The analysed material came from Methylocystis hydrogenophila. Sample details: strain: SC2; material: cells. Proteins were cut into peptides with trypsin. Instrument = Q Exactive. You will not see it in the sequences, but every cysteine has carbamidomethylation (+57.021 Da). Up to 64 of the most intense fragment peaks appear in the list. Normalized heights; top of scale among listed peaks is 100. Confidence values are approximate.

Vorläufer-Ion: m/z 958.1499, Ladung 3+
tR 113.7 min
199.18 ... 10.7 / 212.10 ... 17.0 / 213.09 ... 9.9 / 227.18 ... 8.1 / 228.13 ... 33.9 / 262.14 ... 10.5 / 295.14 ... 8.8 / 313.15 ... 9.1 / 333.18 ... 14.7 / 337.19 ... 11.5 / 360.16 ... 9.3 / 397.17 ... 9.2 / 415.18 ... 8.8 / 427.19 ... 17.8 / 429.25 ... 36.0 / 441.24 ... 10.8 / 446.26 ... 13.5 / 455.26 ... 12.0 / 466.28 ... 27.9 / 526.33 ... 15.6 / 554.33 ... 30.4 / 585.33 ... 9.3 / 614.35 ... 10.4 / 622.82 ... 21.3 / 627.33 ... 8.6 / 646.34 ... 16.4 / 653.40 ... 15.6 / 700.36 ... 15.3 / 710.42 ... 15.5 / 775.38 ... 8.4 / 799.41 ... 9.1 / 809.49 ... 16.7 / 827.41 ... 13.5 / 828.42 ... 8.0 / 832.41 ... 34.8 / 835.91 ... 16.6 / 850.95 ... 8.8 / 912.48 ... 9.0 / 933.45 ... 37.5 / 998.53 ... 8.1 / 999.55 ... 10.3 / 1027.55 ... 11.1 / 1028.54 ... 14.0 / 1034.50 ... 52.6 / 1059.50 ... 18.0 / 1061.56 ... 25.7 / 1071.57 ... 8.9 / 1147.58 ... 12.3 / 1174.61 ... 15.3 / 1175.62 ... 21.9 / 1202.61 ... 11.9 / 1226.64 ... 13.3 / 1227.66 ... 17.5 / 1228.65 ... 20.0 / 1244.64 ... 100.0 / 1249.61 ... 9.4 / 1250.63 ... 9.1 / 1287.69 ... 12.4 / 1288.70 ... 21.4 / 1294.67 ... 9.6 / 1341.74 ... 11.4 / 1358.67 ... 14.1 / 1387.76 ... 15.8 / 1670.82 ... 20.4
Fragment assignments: y2 +DK = 262.14, y3 +A = 333.18, y4 +L = 446.26, y6 +AE = 646.34, y7 +E = 775.38, y8 +G = 832.41, y9 +T = 933.45, y10 +T = 1034.50, y11 +L = 1147.58, y12 +P = 1244.64, y12^2+ = 622.82, y13 +N = 1358.67, y16 +PNT = 1670.82, y16^2+ = 835.91, b3 +GAV = 228.13, b6 +LGG = 455.26, b7 +V = 554.33, b8 +V = 653.40, b9 +G = 710.42, b10 +V = 809.49, b12 +FD = 1071.57, b13 +M = 1202.61, y12-H2O = 1226.64, y16-NH3^2+ = 827.41, a7 = 526.33, int PN = 212.10, int PNT-H2O = 295.14, int PNT = 313.15, int PNTN = 427.19
Plausible peptides:
- GAVLGGVVGVFDMPNTNPLTTGEAELADK | 0.99
Mods: none; Theoretical neutral mass: 2871.4324 Da; Measured neutral mass: 2871.428 Da; Residues whose order the peaks leave open: G1-V3, L4-G6, F11-D12, P14-T16, A24-E25, D28-K29
Probably mixed in: ELGDIVLFDIVDGVPQGK (2+, m/z 957.51): b4 = 415.18, y4 = 429.25, y6 = 585.33, b6 = 627.33, y7 = 700.36, y10 = 1027.55, y11 = 1174.61, y12 = 1287.69